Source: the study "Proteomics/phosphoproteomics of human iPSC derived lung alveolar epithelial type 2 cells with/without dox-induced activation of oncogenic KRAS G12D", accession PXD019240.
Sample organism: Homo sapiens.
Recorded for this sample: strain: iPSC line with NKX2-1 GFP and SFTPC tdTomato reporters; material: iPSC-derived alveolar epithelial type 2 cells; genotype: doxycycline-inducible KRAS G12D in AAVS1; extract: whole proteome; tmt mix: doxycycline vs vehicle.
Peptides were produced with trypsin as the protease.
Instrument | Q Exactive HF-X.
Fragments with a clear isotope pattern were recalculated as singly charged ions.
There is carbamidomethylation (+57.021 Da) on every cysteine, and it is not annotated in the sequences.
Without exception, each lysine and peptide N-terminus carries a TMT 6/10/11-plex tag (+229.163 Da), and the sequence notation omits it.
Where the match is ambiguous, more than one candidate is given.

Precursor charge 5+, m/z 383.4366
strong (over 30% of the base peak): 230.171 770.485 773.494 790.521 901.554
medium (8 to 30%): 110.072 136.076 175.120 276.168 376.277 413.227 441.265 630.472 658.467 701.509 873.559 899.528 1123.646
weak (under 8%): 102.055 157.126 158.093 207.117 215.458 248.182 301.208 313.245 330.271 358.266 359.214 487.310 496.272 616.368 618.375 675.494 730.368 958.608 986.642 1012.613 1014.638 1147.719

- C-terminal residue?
  Residue: arginine (R).

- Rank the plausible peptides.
  AKDQLEKHTR
Conf.: 99%

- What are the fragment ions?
  imm(E) at 102.055 | imm(H) at 110.072 | y1-NH3 at 158.093 | y1 at 175.120 | y3++ at 207.117 | cleaved tag at 230.171 | y2 at 276.168 | b1 at 301.208 | y3 at 413.227 | y5-H2O++ at 441.265 | int EK at 487.310 | a2 at 630.472 | b2 at 658.467 | y4 at 770.485 | b3 at 773.494 | a4 at 873.559 | y5 at 899.528 | b4 at 901.554 | a5 at 986.642 | y6 at 1012.613 | b5 at 1014.638 | y7-NH3 at 1123.646